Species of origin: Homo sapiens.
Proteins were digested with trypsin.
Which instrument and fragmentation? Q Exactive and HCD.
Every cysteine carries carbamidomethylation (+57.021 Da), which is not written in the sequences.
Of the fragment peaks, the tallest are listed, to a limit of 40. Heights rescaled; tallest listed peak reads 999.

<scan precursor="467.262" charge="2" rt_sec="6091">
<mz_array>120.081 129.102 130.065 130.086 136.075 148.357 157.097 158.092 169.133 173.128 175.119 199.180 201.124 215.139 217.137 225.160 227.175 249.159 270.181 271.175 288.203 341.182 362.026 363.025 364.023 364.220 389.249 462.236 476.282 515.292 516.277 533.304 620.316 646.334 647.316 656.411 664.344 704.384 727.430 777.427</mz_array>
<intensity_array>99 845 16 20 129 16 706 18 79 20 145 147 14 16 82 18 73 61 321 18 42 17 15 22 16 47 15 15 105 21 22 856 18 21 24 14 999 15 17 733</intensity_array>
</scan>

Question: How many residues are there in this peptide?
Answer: 8 residues long.

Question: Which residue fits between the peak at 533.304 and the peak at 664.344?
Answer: Gap: 131.040 | Match: methionine (M) | Residue mass: 131.040

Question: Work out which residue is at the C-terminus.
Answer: It is arginine (R).

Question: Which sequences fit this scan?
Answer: [Carbamyl]-ILMGSTLR, probability 85%

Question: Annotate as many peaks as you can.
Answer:
  175.119 y1
  288.203 y2
  389.249 y3
  476.282 y4
  533.304 y5
  664.344 y6
  777.427 y7
  157.097 b1
  270.181 b2
  158.092 y1-NH3
  271.175 y2-NH3
  515.292 y5-H2O
  516.277 y5-NH3
  647.316 y6-NH3
  129.102 a1
  215.139 int TL